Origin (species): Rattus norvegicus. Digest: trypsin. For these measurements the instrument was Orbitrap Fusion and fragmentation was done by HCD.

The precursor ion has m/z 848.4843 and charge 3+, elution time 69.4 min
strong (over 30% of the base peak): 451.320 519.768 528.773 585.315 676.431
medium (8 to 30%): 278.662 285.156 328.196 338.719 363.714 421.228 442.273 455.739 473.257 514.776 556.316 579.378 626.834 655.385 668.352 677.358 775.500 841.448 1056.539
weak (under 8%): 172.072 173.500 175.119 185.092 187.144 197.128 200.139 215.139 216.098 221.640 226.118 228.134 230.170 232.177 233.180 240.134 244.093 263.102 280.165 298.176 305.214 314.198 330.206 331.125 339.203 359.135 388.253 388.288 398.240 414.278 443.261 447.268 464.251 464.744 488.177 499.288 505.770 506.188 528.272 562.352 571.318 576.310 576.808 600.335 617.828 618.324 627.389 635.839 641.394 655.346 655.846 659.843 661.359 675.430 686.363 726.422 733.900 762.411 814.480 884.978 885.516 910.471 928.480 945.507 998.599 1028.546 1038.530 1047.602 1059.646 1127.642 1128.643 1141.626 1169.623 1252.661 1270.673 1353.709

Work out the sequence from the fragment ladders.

At charge 3+, a precursor m/z of 848.4843 gives a neutral mass of 2542.431 Da.

Here is the y series, read from the C-terminus and starting from water plus a proton (19.018):
y1 451.320: +432.302 = K(+304.21)
y2 579.378: +128.058 = Q
y3 676.431: +97.053 = P
y4 775.500: +99.069 = V
y ion 1059.646: +284.146 = a mass that would fit F + H, or Q + R
From the final y ion to the whole peptide (MH+): 1483.79 = residues left unassigned

Series: b; read from: N-terminus; start: a proton (1.007):
b1 442.273: +441.266 = H with the terminal +304.21
b2 556.316: +114.043 = N
b3 655.385: +99.069 = V
b4 726.422: +71.037 = A
b5 841.448: +115.026 = D
b6 928.480: +87.032 = S
b7 1056.539: +128.059 = Q
b8 1169.623: +113.084 = L/I
b9 1270.673: +101.050 = T

The complement of y 1059.646 lies 214.13 from b 1270.673: a mass that would fit L/I + T

The steps fix [TMTpro]-HNVADSQLT[214.13 Da][284.146 Da]VPQK[TMTpro], where a mass stands for residues that they leave open. L stands for leucine or isoleucine, which have the same mass.

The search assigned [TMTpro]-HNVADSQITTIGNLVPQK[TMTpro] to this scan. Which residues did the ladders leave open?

Gap 214.13 -> TI (214.132)
Gap 284.146 -> GNL (284.148)
Calculated mass 2542.436 Da; observed 2542.431 Da.

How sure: confident
Ions assigned: 172.07 (int(GN)) | 187.14 (int(IT-CO)) | 197.13 (int(VP)) | 200.14 (int(NL-CO)) | 215.14 (int(IT)) | 216.10 (int(SQ)) | 221.64 (b1++) | 226.12 (int(PQ)) | 228.13 (int(NL)) | 278.66 (b2++) | 285.16 (int(NVA)) | 305.21 (whole tag) | 328.20 (b3++) | 330.21 (y3-NH3++) | 331.13 (int(DSQ)) | 338.72 (y3++) | 363.71 (b4++) | 388.25 (y4++) | 398.24 (int(IGNL)) | 414.28 (a1+) | 421.23 (b5++) | 442.27 (b1+) | 451.32 (y1+) | 455.74 (b6-H2O++) | 464.74 (b6++) | 519.77 (b7-H2O++) | 528.77 (b7++) | 556.32 (b2+) | 562.35 (y2-NH3+) | 576.31 (b8-H2O++) | 576.81 (b8-NH3++) | 579.38 (y2+) | 585.32 (b8++) | 626.83 (b9-H2O++) | 627.39 (a3+) | 635.84 (b9++) | 655.39 (b3+) | 676.43 (y3+) | 677.36 (b10-H2O++) | 686.36 (b10++) | 726.42 (b4+) | 733.90 (b11-H2O++) | 762.41 (b12-H2O++) | 775.50 (y4+) | 841.45 (b5+) | 884.98 (b14++) | 910.47 (b6-H2O+) | 928.48 (b6+) | 1028.55 (a7+) | 1038.53 (b7-H2O+) | 1056.54 (b7+) | 1059.65 (y7+) | 1141.63 (a8+) | 1169.62 (b8+) | 1252.66 (b9-H2O+) | 1270.67 (b9+) | 1353.71 (b10-H2O+)